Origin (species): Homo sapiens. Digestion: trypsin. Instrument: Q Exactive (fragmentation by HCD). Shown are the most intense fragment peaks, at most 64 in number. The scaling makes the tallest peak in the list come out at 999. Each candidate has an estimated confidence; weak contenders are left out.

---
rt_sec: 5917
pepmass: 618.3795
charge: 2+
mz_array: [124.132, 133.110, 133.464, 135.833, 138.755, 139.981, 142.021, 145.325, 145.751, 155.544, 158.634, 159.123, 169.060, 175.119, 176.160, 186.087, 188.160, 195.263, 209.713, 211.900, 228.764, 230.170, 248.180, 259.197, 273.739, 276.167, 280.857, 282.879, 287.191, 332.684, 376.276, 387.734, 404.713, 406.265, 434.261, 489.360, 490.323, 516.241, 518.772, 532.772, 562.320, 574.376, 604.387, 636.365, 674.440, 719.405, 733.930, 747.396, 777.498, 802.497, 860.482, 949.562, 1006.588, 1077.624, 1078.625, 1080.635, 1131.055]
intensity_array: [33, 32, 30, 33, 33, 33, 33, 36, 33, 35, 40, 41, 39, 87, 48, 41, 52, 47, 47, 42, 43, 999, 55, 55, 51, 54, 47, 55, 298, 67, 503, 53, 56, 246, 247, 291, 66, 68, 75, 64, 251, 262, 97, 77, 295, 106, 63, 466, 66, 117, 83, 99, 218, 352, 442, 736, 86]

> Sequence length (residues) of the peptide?
It has 7 residues.

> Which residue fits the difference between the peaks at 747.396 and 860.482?
The distance between the peaks is 113.086, which fits the residue mass of leucine or isoleucine (L/I), 113.084.

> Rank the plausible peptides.
(tmt)-GFQGQLK(tmt)
Certainty: probable

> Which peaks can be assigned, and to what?
230.170 -> intact tag; 259.197 -> a1; 287.191 -> b1; 376.276 -> y1; 406.265 -> a2; 434.261 -> b2; 489.360 -> y2; 562.320 -> b3; 674.440 -> y4; 719.405 -> a5; 747.396 -> b5; 802.497 -> y5; 860.482 -> b6; 949.562 -> y6